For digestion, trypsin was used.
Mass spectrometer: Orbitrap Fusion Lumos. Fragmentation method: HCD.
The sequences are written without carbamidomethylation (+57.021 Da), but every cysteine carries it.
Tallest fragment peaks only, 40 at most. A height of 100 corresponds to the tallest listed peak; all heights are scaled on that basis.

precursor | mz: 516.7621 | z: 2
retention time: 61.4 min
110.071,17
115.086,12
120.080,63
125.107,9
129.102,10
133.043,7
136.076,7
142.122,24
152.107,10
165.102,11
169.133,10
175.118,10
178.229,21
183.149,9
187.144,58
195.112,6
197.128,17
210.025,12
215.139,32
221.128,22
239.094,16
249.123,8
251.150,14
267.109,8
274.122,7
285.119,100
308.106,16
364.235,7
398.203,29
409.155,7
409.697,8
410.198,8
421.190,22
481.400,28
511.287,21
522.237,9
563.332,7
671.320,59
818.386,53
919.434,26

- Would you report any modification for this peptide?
  The answer is no.

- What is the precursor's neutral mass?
  1031.510 Da, obtained as 2 × (m/z − 1.00728).

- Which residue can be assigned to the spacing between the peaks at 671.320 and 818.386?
  gap=147.066; residue=phenylalanine (F); residue mass=147.068

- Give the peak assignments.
  285.119 y2 | 398.203 y3 | 511.287 y4 | 671.320 y5 | 818.386 y6 | 409.697 y6^2 | 919.434 y7 | 215.139 b2 | 522.237 b4 | 267.109 y2-H2O | 197.128 b2-H2O | 187.144 a2 | 221.128 int TF-CO | 249.123 int TF | 251.150 int IH | 274.122 int CI | 308.106 int FC | 364.235 int IIH | 409.155 int TFC | 421.190 int FCI | 110.071 imm H | 120.080 imm F | 133.043 imm C(cam) | 410.198 y6^2 13C

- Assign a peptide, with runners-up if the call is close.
  LTFCIIHE (confidence 99%)

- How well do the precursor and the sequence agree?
  theoretical_mz=516.7628; error=-1.3 ppm.

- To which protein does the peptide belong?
  Uncharacterized protein (CGI_10004873, K1Q8D6, Magallana gigas), residues 374 to 381; number of other genes with the same peptide: 1.

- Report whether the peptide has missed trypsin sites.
  It has none.

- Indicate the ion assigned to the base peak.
  m/z 285.119, ion y2, the last 2 residues (HE), charge 1+.